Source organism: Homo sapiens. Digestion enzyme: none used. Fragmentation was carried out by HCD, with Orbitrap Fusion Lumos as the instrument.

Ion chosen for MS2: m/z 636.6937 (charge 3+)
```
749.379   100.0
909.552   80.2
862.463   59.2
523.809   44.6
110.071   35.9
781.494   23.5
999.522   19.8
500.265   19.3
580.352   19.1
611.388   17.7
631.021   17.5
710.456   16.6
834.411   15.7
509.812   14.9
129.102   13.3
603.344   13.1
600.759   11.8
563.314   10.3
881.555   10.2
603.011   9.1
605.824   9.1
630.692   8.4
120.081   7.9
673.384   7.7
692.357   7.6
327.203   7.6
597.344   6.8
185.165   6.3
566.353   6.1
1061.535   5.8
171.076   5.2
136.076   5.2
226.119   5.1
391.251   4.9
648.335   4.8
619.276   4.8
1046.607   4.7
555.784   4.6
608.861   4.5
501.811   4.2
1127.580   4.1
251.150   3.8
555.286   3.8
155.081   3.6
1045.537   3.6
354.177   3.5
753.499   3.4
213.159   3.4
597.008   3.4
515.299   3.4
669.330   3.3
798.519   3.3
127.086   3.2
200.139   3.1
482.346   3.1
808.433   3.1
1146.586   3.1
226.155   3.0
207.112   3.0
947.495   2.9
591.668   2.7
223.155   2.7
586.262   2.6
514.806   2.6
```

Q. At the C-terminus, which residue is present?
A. T = threonine.

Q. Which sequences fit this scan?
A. RLVLEVAQHLGESTVRT
Posterior probability: 0.99
Alternatives: none in contention

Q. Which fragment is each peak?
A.
563.314,y5+
692.357,y6+
749.379,y7+
862.463,y8+
999.522,y9+
500.265,y9++
1127.580,y10+
482.346,b4+
611.388,b5+
710.456,b6+
781.494,b7+
391.251,b7++
909.552,b8+
1046.607,b9+
523.809,b9++
580.352,b10++
608.861,b11++
673.384,b12++
555.286,y10-H2O++
555.784,y10-NH3++
127.086,b2-NH3++
514.806,b9-H2O++
515.299,b9-NH3++
753.499,a7+
881.555,a8+
630.692,precursor-H2O+++
631.021,precursor-NH3+++
223.155,internal HL-CO
251.150,internal HL
110.071,immonium H
Likely also present: VINLPNNNTKF [z=2] - b2+ 213.159, b3+ 327.203, y7+ 834.411, y8+ 947.495, y9+ 1061.535